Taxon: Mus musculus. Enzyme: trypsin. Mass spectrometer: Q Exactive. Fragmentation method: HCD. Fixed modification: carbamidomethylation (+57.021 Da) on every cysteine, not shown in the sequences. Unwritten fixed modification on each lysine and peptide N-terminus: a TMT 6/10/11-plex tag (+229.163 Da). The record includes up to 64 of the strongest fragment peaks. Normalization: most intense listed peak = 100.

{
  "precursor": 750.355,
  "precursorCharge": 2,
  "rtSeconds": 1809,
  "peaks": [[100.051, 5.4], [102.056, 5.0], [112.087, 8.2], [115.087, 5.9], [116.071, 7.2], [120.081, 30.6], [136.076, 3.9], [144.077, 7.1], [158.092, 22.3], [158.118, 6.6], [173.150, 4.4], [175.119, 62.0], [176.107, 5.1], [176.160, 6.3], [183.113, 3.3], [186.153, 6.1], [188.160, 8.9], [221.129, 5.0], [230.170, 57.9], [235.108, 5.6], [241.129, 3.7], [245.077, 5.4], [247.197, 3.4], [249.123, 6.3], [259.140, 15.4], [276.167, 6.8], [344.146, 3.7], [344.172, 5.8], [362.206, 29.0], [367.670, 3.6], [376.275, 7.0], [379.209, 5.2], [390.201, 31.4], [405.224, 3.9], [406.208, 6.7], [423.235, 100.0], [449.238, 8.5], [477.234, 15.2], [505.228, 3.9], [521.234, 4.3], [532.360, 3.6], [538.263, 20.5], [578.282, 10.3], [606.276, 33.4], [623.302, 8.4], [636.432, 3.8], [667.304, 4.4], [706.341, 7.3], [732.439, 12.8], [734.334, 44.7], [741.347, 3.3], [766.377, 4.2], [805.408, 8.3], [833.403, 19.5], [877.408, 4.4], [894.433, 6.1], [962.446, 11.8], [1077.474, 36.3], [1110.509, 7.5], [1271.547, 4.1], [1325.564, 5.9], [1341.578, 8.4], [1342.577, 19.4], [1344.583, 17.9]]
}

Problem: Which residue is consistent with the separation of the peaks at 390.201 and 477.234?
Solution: The gap comes to 87.033. The residue that fits is serine (S), residue mass 87.032.

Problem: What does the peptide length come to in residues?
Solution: Residues: 10.

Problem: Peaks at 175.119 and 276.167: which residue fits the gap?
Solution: Measured gap 101.048 versus residue mass 101.048: a match to threonine (T).

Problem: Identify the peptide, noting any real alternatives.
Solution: CSEQVEDFTR
Match probability: 0.99

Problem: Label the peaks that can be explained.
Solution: y3 423.235, y1 175.119, intact tag 230.170, b4 734.334, b7 1077.474, b3 606.276, b1 390.201, F immonium 120.081, a1 362.206, y1-NH3 158.092, y4 538.263, b5 833.403, y2-NH3 259.140, b2 477.234, b6 962.446, a3 578.282, a2 449.238, a5 805.408, R-NH3 immonium 112.087, y9 1110.509, a4 706.341, y2 276.167, y3-NH3 406.208, FT internal 249.123, y7 894.433, ED internal 245.077, FT-CO internal 221.129, E immonium 102.056, y7-NH3 877.408, y5 667.304, y4-NH3 521.234, y6 766.377, y3-H2O 405.224, VED internal 344.146, prec-H2O++ 741.347

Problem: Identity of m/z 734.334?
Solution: At m/z 734.334: b4, corresponding to the first 4 residues (CSEQ), charge 1+.

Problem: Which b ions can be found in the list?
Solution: b1, b2, b3, b4, b5, b6 and b7.